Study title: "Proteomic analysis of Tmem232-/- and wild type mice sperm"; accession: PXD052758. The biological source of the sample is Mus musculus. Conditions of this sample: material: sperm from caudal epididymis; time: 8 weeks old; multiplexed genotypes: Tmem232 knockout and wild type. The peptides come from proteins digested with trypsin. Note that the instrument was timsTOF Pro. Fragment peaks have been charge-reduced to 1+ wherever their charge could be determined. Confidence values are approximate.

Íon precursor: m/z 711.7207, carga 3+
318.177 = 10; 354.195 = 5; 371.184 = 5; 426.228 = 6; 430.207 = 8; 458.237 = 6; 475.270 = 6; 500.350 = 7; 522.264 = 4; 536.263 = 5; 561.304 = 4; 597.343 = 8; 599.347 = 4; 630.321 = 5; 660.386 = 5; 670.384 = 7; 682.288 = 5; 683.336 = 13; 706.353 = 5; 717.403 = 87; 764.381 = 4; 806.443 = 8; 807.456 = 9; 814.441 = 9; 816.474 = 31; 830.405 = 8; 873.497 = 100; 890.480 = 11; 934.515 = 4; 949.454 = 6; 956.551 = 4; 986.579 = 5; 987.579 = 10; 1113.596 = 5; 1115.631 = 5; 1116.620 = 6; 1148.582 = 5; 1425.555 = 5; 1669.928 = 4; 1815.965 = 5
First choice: GFLFGPSLAQELGVGC(cam)VLIR
Certainty: 99%
Elemental formula: C98H157N25O26S | Calculated monoisotopic mass: 2132.1452 Da | Error: -2.3 ppm | Explained intensity: 65% | Backbone bonds with an ion: 11 of 19 | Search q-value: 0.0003 | Organism: Mus musculus | Measured neutral mass: 2132.140 Da
Assignments:
| m/z | ion |
|---|---|
| 500.350 | y4 |
| 660.386 | y5 |
| 717.403 | y6 |
| 816.474 | y7 |
| 873.497 | y8 |
| 986.579 | y9 |
| 1115.631 | y10 |
| 806.443 | y15²⁺ |
| 1815.965 | y17 |
| 318.177 | b3 |
| 522.264 | b5 |
| 706.353 | b7 |
| 890.480 | b9 |
| 430.207 | internal-GC(cam)VL |